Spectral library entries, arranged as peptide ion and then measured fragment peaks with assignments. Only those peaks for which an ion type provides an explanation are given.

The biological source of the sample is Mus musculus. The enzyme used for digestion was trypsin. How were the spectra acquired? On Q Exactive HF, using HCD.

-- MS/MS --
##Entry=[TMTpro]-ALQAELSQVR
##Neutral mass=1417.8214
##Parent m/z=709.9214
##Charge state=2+
Mass	Relative intensity	Annotation
101.072	0.164	immonium Q
102.056	0.101	immonium E
112.088	0.076	immonium R-NH3
158.093	0.167	y1-NH3
175.120	1.000	y1
257.162	0.186	y2-NH3
274.188	0.148	y2
305.215	0.271	intact tag
313.188	0.084	internal LQA
314.172	0.034	internal AEL
329.146	0.109	internal QAE
348.257	0.290	a1
376.253	0.776	b1
385.221	0.069	y3-NH3
402.247	0.114	y3
442.231	0.125	internal LQAE
461.342	0.091	a2
472.254	0.140	y4-NH3
489.280	0.186	y4
489.337	0.445	b2
585.337	0.071	y5-NH3
589.400	0.057	a3
602.364	0.969	y5
617.397	0.589	b3
688.434	0.422	b4
700.915	0.097	precursor-H2O^2
731.408	0.194	y6
789.483	0.093	a5
802.445	0.434	y7
817.477	0.786	b5
912.493	0.087	y8-H2O
913.478	0.105	y8-NH3
930.503	0.408	y8
930.561	0.234	b6
999.582	0.088	b7-H2O
1017.597	0.164	b7
1026.562	0.035	y9-NH3
1043.589	0.643	y9
1127.642	0.060	b8-H2O
1145.653	0.076	b8
Estimated probability: 0.99

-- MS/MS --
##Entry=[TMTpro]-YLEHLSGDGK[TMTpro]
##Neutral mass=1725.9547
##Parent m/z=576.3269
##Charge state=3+
Mass	Relative intensity	Annotation
102.056	0.027	immonium E
110.072	1.000	immonium H
223.156	0.035	internal HL-CO
249.099	0.029	internal EH-H2O
251.151	0.062	internal HL
267.109	0.041	internal EH
305.215	0.065	intact tag
380.193	0.036	internal LEH
424.236	0.291	b4^2
440.283	0.037	a1
451.321	0.042	y1
468.279	0.217	b1
480.780	0.018	b5^2
508.343	0.173	y2
524.295	0.018	b6^2
553.370	0.025	a2
581.364	0.234	b2
623.370	0.046	y3
680.392	0.107	y4
682.412	0.115	a3
710.407	0.852	b3
749.416	0.027	y5-H2O
767.425	0.295	y5
819.472	0.041	a4
847.467	0.067	b4
880.510	0.042	y6
Estimated probability: 0.99

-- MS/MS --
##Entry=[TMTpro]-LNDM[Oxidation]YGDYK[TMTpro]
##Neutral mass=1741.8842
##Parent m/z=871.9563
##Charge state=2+
Mass	Relative intensity	Annotation
136.076	0.045	immonium Y
305.215	0.371	intact tag
336.119	0.016	internal YGD
390.304	0.259	a1
418.299	0.522	b1
451.321	0.423	y1
504.349	0.083	a2
532.344	0.189	b2
614.386	0.878	y2
619.376	0.176	a3
647.371	0.833	b3
729.414	0.184	y3
730.409	0.192	b4-CH4SO
786.435	0.339	y4
794.409	0.072	b4
839.954	1.000	precursor-CH4SO^2
863.447	0.017	precursor-NH3^2
893.472	0.114	b5-CH4SO
929.475	0.037	a5
931.491	0.020	y5-H2O
932.472	0.018	y5-NH3
949.499	0.213	y5
957.471	0.040	b5
1032.537	0.345	y6-CH4SO
1065.521	0.580	b7-CH4SO
1096.534	0.065	y6
1129.520	0.118	b7
1147.563	0.093	y7-CH4SO
1211.571	0.014	y7
1228.584	0.114	b8-CH4SO
1261.608	0.169	y8-CH4SO
1292.594	0.018	b8
1325.601	0.015	y8
Estimated probability: 0.99

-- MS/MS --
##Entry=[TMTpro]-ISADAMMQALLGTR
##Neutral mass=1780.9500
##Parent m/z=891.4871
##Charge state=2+
Mass	Relative intensity	Annotation
101.072	0.010	immonium Q
104.053	0.036	immonium M
159.077	0.016	internal SA
175.119	0.132	y1
200.104	0.013	internal QA
260.107	0.017	internal MQ
305.214	0.136	intact tag
316.162	0.027	y3-NH3
331.144	0.038	internal MQA
333.189	0.035	y3
390.304	0.138	a1
391.147	0.015	internal MMQ
418.299	0.208	b1
429.246	0.010	y4-NH3
444.228	0.010	internal MQAL
446.273	0.031	y4
505.331	0.070	b2
548.375	0.111	a3
559.358	0.041	y5
576.370	0.037	b3
630.396	0.036	y6
691.398	0.139	b4
758.455	0.013	y7
762.435	0.059	b5
893.477	0.122	b6
1020.533	0.033	y9
1024.516	0.039	b7
1074.548	0.012	y10-NH3
1091.573	1.000	y10
1152.573	0.014	b8
1188.588	0.038	y11-H2O
1189.573	0.036	y11-NH3
1206.601	0.240	y11
1223.610	0.032	b9
1277.640	0.063	y12
1364.670	0.198	y13
Estimated probability: 0.99